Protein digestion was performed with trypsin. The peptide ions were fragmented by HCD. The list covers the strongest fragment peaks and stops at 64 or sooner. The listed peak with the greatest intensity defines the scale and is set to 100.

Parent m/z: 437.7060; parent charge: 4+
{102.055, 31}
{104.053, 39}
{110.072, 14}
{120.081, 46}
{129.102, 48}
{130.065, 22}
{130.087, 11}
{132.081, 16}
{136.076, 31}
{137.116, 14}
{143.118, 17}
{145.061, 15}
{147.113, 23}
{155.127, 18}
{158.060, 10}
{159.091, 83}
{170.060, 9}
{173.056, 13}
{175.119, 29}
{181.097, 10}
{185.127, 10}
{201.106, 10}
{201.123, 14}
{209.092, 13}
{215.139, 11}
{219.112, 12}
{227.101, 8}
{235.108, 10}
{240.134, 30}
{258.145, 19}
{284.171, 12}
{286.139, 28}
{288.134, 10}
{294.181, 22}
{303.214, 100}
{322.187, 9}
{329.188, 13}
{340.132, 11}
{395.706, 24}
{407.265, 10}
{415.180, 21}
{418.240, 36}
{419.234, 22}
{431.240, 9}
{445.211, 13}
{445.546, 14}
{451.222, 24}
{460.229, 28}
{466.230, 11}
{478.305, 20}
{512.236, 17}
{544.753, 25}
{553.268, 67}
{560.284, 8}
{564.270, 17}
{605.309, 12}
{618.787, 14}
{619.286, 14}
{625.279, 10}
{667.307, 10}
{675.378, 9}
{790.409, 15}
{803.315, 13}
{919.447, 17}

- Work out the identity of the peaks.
  175.119 [y1 +R], 303.214 [y2 +K], 418.240 [y3 +N[Deamidated]], 675.378 [y5 +EK], 790.409 [y6 +D], 395.706 [y6^2], 919.447 [y7 +E], 460.229 [y7^2], 553.268 [y8^2 +W], 618.787 [y9^2 +M], 667.307 [y10^2 +P], 445.211 [y10^3], 173.056 [b2 +DG], 286.139 [b3 +I], 415.180 [b4 +E], 512.236 [b5 +P], 329.188 [y5-H2O^2], 451.222 [y7-H2O^2], 544.753 [y8-NH3^2], 145.061 [a2], 258.145 [a3], 209.092 [internal EP-H2O], 227.101 [internal EP], 102.055 [Imm-E], 104.053 [Imm-M], 159.091 [Imm-W], 445.546 [y10^3 isotope], 619.286 [y9^2 isotope]

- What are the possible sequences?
  1. DGIEPMWEDEKN[Deamidated]KR 99%

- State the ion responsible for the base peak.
  It is y2 at m/z 303.214: the last 2 residues (KR), charge 1+.

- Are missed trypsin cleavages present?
  2 in total, after K11 and K13.

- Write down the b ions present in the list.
  b2, b3, b4 and b5.